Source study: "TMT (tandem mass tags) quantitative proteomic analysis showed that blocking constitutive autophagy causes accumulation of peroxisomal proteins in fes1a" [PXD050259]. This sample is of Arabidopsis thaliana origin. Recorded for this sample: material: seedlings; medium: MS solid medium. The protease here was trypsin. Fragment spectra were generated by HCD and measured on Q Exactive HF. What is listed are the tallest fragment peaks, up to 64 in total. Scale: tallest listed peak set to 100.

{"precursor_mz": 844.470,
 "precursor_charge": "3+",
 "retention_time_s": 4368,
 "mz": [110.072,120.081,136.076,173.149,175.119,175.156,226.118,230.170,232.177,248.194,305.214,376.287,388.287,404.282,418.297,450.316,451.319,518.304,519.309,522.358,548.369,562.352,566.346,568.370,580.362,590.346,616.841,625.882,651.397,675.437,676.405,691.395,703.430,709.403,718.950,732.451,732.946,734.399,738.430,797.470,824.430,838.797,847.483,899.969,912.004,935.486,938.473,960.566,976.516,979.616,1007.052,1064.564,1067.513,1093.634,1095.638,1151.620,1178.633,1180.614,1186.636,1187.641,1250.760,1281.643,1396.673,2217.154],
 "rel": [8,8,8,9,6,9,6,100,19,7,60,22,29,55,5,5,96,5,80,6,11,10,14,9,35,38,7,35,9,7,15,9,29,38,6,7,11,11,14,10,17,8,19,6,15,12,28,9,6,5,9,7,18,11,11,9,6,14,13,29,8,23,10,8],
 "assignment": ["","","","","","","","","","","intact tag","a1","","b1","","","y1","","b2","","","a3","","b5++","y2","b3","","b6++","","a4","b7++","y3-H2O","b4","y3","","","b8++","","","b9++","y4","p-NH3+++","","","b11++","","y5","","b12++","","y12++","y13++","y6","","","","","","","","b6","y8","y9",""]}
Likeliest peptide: [TMTpro]-VDAIK[TMTpro]DTLENDEEK[TMTpro]
ID confidence: 0.99
Formula: C91[13C]21H186N20[15N]6O38
Matched intensity: 60%
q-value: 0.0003
Order taken from the database: none